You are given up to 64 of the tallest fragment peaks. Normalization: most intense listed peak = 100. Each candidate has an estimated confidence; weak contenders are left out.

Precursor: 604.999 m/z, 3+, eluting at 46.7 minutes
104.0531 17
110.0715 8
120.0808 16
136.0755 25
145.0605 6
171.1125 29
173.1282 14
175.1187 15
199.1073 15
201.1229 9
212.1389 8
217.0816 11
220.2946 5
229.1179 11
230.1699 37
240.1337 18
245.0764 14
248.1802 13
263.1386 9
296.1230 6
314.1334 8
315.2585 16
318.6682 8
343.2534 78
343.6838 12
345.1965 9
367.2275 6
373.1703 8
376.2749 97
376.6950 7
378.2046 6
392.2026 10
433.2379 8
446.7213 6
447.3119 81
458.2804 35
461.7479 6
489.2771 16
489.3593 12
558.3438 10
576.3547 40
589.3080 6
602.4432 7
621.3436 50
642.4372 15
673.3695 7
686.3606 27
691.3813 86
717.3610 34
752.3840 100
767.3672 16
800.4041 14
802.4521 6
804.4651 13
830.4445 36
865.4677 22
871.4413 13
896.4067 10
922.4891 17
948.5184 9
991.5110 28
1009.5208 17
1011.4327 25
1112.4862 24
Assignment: [+229.1629]-DLYMIGSIDEAK[+229.1629]
Confidence: very strong
PTMs: a TMT 6/10/11-plex tag on the N-terminus and a TMT 6/10/11-plex tag on K12
Elemental formula: C75[13C]8H135N15[15N]2O25S
Calculated monoisotopic mass: 1811.9745 Da
Matched intensity: 59%
Backbone bonds with an ion: 11 of 11
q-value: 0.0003
Protein match: ATP synthase subunit beta (atpD, A0ABX6NJM0)
Species: Oceanidesulfovibrio marinus
Marked peaks:
752.3840: b4
376.2749: y1
691.3813: y4
447.3119: y2
621.3436: b3
576.3547: y3
230.1699: cleaved tag
458.2804: b2
171.1125: int. IG
991.5110: b7-H2O
136.0755: immonium Y
865.4677: b5
1009.5208: b7
922.4891: b6
104.0531: immonium M
245.0764: int. DE
173.1282: int. SI-CO
804.4651: y5
217.0816: int. DE-CO
229.1179: int. ID
558.3438: y3-H2O
201.1229: int. SI
948.5184: y7
345.1965: b1
373.1703: int. GSID
673.3695: y4-H2O
145.0605: int. GS

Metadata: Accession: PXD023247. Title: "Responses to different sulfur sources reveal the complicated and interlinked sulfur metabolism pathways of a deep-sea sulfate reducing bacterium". Derived from Oceanidesulfovibrio marinus. For digestion, trypsin was used. Run on Q Exactive Plus, fragmented with HCD.